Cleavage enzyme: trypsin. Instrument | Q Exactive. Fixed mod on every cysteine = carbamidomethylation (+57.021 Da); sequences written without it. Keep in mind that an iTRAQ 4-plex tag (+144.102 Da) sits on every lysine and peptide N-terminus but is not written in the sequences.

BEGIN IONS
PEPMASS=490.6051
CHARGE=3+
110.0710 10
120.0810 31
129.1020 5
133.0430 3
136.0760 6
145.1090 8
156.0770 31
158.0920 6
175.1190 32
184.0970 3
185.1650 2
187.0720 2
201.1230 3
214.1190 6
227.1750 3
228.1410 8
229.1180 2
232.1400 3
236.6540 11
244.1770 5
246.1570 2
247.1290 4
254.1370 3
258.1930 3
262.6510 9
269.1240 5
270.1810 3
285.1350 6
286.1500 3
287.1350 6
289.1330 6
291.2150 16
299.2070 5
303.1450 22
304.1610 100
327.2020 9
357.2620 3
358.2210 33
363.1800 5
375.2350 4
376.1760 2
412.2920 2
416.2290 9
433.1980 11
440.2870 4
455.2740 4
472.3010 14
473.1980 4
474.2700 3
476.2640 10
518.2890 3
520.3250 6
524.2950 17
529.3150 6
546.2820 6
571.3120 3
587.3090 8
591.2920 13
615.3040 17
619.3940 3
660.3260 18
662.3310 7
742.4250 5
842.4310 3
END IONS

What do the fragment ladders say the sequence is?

The neutral mass of the precursor (m/z 490.6051, 3+) is 1468.793 Da.

y fragments, read from the C-terminus, starting with one water and one proton (19.018):
y1 156.0770: +137.0592 = H
y2 303.1450: +147.0680 = F
y3 416.2290: +113.0840 = L/I
y4 529.3150: +113.0860 = L/I
y(n) 742.4250: +213.1100 = tentatively G + R, or N + V, order unknown
Mass difference, last y ion to MH+: 727.38 = residues left unassigned

The b ladder begins at 1.007 (a proton) and is read from the N-terminus:
b1 244.1770: +243.1697 = V with the terminal +144.10
b2 358.2210: +114.0440 = N
b3 455.2740: +97.0530 = P
b4 615.3040: +160.0300 = C(+57.02)
b(n) 842.4310: +227.1270 = tentatively A + R, or L/I + N, or Q + V, order unknown

Given the precursor mass, the b ion at 615.3040 and the y ion at 742.4250 break bonds that are 113.08 apart: L/I
Given the precursor mass, the b ion at 842.4310 and the y ion at 742.4250 break bonds that are 114.05 apart: maybe N, or G + G
Given the precursor mass, the b ion at 842.4310 and the y ion at 529.3150 break bonds that are 99.06 apart: V

These steps get as far as VNPCL<gap 114.05>VLLFH, leaving the gaps open. L = Leu or Ile.

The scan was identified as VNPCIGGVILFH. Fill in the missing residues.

The gap of 114.05 is GG, calculated 114.043.
Calculated mass 1468.798 Da; observed 1468.793 Da.

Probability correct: 0.99
What each peak is:
m/z 110.0710: imm(H)
m/z 120.0810: imm(F)
m/z 133.0430: imm(C(cam))
m/z 145.1090: intact tag
m/z 156.0770: y1
m/z 214.1190: GGV internal
m/z 244.1770: b1
m/z 270.1810: GVI internal
m/z 285.1350: y2-H2O
m/z 303.1450: y2
m/z 327.2020: IGGV internal
m/z 358.2210: b2
m/z 416.2290: y3
m/z 455.2740: b3
m/z 529.3150: y4
m/z 587.3090: a4
m/z 615.3040: b4
m/z 742.4250: y7
m/z 842.4310: b7